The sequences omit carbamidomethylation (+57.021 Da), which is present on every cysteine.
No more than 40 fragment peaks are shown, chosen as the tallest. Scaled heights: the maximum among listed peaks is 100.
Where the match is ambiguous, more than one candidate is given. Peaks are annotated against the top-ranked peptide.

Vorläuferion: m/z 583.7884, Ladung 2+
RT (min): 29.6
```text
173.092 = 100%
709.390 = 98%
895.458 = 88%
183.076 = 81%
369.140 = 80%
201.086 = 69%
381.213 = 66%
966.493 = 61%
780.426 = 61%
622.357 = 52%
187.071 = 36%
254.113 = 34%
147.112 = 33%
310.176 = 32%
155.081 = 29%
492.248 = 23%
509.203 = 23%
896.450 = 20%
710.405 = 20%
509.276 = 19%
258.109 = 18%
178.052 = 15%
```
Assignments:
* 147.112 = y1+
* 310.176 = y2+
* 381.213 = y3+
* 509.276 = y4+
* 622.357 = y5+
* 709.390 = y6+
* 780.426 = y7+
* 895.458 = y8+
* 966.493 = y9+
* 201.086 = b2+
* 492.248 = y4-NH3+
* 183.076 = b2-H2O+
* 254.113 = b3-H2O+
* 369.140 = b4-H2O+
* 173.092 = a2+
* 187.071 = int(AD)
* 258.109 = int(AAD)
Proposed sequence: EAADASLQAYK [very high]
Elemental formula: C50H79N13O19
Calculated monoisotopic mass: 1165.5615 Da
Error: +0.6 ppm
Intensity explained: 90%
Residues whose order the peaks leave open: E1-A2

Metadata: Experimental condition: organism: Medusavirus; material: purified virus particles; extract: whole virion proteins, tryptic digest; genome: AP018495. The digest was prepared with trypsin. Data were collected on Q Exactive Plus.